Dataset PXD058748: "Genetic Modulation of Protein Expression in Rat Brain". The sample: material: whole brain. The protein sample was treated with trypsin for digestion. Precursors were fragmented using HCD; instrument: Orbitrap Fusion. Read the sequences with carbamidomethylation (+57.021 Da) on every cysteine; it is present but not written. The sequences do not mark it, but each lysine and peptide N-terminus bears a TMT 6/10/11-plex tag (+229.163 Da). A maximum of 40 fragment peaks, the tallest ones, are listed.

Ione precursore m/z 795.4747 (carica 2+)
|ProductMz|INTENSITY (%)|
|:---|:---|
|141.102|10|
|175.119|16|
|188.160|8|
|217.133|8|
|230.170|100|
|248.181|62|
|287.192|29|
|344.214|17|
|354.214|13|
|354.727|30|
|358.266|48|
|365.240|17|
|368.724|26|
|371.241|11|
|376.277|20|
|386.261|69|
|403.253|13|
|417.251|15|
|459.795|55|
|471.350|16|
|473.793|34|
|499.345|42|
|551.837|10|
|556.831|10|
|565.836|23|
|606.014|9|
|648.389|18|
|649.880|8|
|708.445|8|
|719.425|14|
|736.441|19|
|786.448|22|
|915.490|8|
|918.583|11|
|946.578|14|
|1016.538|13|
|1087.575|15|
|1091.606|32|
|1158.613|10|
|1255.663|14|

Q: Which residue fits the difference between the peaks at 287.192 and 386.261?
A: Observed 99.069, residue mass 99.068, matched to valine (V).

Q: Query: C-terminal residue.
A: That is lysine (K).

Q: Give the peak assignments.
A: 376.277: y_1 | 648.389: y_4 | 719.425: y_5 | 1091.606: y_8 | 287.192: b_1 | 386.261: b_2 | 499.345: b_3 | 358.266: a_2 | 471.350: a_3 | 230.170: intact tag

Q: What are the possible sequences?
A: GVLPFQAGSQK
Confidence: 99%